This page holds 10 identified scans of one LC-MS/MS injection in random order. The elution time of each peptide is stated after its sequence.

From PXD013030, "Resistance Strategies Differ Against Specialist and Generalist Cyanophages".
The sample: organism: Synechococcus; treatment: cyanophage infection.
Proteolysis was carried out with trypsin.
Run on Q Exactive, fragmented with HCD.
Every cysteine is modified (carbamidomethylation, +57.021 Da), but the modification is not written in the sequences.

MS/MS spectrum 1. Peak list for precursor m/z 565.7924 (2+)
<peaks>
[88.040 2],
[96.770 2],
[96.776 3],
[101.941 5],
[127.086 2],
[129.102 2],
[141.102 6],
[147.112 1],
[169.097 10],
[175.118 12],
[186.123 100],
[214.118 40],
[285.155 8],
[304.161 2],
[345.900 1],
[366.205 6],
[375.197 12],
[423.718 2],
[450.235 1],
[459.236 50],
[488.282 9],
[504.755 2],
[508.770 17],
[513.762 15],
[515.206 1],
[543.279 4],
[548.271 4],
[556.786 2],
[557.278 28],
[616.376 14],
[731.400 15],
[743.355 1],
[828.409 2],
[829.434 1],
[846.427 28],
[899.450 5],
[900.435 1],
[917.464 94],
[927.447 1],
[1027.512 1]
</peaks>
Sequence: NVADDKLAER
ID confidence: 99%
What each peak is:
186.123,a2
917.464,y8
459.236,y8++
214.118,b2
846.427,y7
557.278,precursor-NH3++
508.770,y9++
731.400,y6
616.376,y5
175.118,y1
375.197,y3
488.282,y4
285.155,b3
366.205,y6++
899.450,y8-H2O
304.161,y2
423.718,y7++
556.786,precursor-H2O++
88.040,immonium D
450.235,y8-H2O++
515.206,b5
900.435,y8-NH3
RT (min): 68.4

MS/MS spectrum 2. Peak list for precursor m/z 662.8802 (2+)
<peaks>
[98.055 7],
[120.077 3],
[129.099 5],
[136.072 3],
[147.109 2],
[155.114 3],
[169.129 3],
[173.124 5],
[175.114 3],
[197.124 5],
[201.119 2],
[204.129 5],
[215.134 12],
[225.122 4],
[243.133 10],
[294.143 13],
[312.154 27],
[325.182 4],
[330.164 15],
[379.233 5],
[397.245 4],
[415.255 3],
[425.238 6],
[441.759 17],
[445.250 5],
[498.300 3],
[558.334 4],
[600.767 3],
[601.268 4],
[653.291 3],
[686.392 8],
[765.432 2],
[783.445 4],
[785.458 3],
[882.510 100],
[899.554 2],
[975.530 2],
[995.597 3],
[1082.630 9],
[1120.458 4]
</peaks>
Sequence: ELSIPVQLGGGVR
ID confidence: 99%
What each peak is:
882.510,y9
312.154,b3-H2O
441.759,y9++
330.164,b3
243.133,b2
1082.630,y11
686.392,y7
425.238,b4-H2O
445.250,y5
225.122,b2-H2O
558.334,y6
397.245,internal SIPV
995.597,y10
498.300,y10++
785.458,y8
RT (min): 174.2

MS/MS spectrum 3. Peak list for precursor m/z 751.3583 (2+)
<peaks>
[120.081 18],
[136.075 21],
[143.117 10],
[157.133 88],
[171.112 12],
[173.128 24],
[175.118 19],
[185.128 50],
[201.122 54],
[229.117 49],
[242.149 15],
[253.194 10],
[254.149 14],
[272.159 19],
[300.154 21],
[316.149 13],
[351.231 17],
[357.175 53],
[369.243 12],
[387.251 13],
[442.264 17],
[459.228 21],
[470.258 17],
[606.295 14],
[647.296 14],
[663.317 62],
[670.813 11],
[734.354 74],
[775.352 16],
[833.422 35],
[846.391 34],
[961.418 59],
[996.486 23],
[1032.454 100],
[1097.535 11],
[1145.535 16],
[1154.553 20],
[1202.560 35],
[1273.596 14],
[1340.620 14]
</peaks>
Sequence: DLAGLADAQDELDR
ID confidence: 99%
What each peak is:
1032.454,y9
157.133,internal LA-CO
961.418,y8
201.122,a2
357.175,b4
185.128,internal LA
229.117,b2
1202.560,y11
846.391,y7
300.154,b3
272.159,a3
175.118,y1
442.264,a5
470.258,b5
775.352,y6
1145.535,y10
242.149,internal LAG
647.296,y5
1273.596,y12
171.112,internal GL
143.117,internal GL-CO
RT (min): 168.3

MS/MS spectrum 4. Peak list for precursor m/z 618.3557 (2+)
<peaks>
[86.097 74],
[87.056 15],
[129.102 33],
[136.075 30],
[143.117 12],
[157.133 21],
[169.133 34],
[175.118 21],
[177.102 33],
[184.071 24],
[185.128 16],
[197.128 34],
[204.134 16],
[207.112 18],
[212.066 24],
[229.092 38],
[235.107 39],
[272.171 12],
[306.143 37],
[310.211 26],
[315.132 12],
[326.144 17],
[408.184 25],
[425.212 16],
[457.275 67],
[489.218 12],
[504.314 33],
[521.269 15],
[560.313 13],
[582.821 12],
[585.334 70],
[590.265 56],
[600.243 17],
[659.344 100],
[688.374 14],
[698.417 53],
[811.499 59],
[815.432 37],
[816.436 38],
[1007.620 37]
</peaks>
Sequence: NNPVLIGAPGVGK
ID confidence: 99%
What each peak is:
86.097,immonium L/I
585.334,y7
457.275,y5
811.499,y9
698.417,y8
229.092,b2
1007.620,y11
169.133,internal PV-CO
197.128,internal PV
504.314,y11++
129.102,y1-H2O
310.211,internal PVL
408.184,b4-NH3
212.066,b2-NH3
326.144,b3
425.212,b4
204.134,y2
521.269,b5-NH3
87.056,a1
RT (min): 130.0

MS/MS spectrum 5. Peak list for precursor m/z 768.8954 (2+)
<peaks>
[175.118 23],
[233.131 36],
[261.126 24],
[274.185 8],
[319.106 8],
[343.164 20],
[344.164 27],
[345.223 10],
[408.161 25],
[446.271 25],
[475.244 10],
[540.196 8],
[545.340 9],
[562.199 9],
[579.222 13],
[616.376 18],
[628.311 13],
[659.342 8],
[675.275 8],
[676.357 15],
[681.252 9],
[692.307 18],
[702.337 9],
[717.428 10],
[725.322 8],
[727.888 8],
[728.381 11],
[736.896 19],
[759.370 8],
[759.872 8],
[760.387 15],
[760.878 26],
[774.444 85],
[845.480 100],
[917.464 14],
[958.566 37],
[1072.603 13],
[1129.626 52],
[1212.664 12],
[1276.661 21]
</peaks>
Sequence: M[Oxidation]LM[Oxidation]GNLAGTAVTAVR
ID confidence: 99%
What each peak is:
845.480,y9
774.444,y8
1129.626,y12
958.566,y10
233.131,a2
344.164,b3-CH4SO
446.271,y4
408.161,b3
261.126,b2
175.118,y1
1276.661,y13
736.896,precursor-CH4SO++
692.307,b6
616.376,y6
760.387,precursor-NH3++
579.222,b5
1072.603,y11
628.311,b6-CH4SO
1212.664,y13-CH4SO
717.428,y7
345.223,y3
545.340,y5
562.199,b5-NH3
319.106,internal M[Oxidation]GN
274.185,y2
675.275,b6-NH3
RT (min): 137.1

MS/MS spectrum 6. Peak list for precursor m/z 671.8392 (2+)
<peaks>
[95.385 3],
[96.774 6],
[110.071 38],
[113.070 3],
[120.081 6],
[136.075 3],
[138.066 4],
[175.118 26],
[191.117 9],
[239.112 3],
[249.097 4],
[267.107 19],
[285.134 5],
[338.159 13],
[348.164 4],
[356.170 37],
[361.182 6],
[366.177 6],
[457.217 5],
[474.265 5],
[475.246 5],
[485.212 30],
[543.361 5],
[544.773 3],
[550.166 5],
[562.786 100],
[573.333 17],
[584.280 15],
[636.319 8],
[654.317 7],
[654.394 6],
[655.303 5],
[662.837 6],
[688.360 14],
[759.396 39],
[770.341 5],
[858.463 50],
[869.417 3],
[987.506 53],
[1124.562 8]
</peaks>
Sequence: AFHEVADVIADR
ID confidence: 99%
What each peak is:
562.786,y10++
987.506,y9
858.463,y8
759.396,y7
110.071,immonium H
356.170,b3
485.212,b4
175.118,y1
267.107,internal HE
573.333,y5
584.280,b5
688.360,y6
338.159,b3-H2O
191.117,a2
1124.562,y10
636.319,y11++
662.837,precursor-H2O++
361.182,y3
366.177,internal HEV
120.081,immonium F
285.134,internal FH
770.341,b7
457.217,a4
474.265,y4
249.097,internal HE-H2O
348.164,internal HEV-H2O
869.417,b8
239.112,internal HE-CO
RT (min): 134.9

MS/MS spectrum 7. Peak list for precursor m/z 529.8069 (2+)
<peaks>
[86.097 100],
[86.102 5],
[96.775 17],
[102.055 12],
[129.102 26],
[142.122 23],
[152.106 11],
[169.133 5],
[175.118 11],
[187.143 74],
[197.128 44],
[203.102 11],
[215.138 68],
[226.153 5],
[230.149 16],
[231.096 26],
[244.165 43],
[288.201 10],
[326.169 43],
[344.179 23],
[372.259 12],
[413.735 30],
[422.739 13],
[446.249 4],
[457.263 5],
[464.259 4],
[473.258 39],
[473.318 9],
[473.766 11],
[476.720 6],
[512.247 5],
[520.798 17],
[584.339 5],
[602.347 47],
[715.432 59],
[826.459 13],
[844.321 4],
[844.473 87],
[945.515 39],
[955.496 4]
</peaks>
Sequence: LTELETKPK
ID confidence: 99%
What each peak is:
86.097,immonium L/I
844.473,y7
187.143,a2
215.138,b2
715.432,y6
602.347,y5
197.128,b2-H2O
244.165,y2
326.169,b3-H2O
473.258,y8++
945.515,y8
413.735,y7-H2O++
129.102,y1-H2O
231.096,internal TE
344.179,b3
520.798,precursor-H2O++
230.149,internal TK
826.459,y7-H2O
422.739,y7++
102.055,immonium E
372.259,y3
203.102,internal TE-CO
457.263,b4
584.339,y5-H2O
226.153,y2-H2O
464.259,y8-H2O++
RT (min): 65.1

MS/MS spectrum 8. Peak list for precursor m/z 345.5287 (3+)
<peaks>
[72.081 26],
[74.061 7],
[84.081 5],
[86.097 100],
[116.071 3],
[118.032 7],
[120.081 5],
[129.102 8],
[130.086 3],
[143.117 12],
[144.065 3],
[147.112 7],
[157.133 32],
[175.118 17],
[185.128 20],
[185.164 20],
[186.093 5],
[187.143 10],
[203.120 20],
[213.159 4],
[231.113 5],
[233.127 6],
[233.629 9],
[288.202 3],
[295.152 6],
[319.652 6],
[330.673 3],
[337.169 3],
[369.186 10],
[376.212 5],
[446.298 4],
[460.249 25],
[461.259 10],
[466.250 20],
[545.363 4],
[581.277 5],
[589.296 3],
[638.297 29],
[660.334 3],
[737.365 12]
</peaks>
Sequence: LALVGDGPHR
ID confidence: 99%
What each peak is:
86.097,immonium L/I
157.133,a2
638.297,y6
72.081,immonium V
466.250,y4
185.164,internal LV-CO
185.128,b2
175.118,y1
737.365,y7
369.186,y7++
233.629,y4++
319.652,y6++
295.152,y2-NH3
581.277,y5
213.159,internal LV
RT (min): 92.4

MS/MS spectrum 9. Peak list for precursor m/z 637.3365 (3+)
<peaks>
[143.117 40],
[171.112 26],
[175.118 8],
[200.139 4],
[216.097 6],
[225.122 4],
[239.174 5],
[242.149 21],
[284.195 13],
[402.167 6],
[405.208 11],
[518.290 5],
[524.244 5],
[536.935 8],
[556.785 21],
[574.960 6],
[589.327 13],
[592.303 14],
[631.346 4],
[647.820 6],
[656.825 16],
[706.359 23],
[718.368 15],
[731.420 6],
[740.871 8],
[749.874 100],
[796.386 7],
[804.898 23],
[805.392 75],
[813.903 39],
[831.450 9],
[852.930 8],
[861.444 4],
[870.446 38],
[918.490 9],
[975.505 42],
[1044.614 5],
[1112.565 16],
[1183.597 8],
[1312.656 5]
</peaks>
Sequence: GLLQSVEAHGSIEAITER
ID confidence: 99%
What each peak is:
749.874,y14++
805.392,y15-NH3++
975.505,y9
143.117,a2
813.903,y15++
870.446,y16++
171.112,b2
706.359,y13++
804.898,y15-H2O++
242.149,internal LQ
556.785,y10++
1112.565,y10
656.825,y12++
718.368,y6
592.303,y11++
589.327,y5
284.195,b3
405.208,y3
918.490,y8
831.450,y7
740.871,y14-H2O++
1183.597,y11
175.118,y1
647.820,y12-H2O++
216.097,internal QS
518.290,y4
861.444,y16-H2O++
RT (min): 179.7

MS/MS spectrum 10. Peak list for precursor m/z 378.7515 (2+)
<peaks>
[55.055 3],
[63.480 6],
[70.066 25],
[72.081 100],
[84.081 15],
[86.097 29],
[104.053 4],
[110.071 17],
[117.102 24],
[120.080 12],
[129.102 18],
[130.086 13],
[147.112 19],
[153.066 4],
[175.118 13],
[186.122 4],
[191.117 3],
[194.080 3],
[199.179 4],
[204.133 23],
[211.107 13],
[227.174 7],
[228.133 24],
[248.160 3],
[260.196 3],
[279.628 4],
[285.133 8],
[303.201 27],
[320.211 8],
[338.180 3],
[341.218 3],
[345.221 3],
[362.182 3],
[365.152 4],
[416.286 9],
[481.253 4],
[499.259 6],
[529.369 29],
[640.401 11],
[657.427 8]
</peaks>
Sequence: VQLIVGK
ID confidence: 99%
What each peak is:
72.081,immonium V
86.097,immonium L/I
529.369,y5
303.201,y3
228.133,b2
204.133,y2
147.112,y1
129.102,y1-H2O
84.081,immonium K-NH3
130.086,y1-NH3
211.107,b2-NH3
640.401,y6-NH3
416.286,y4
657.427,y6
227.174,internal LI
186.122,y2-H2O
199.179,internal LI-CO
341.218,b3
RT (min): 99.0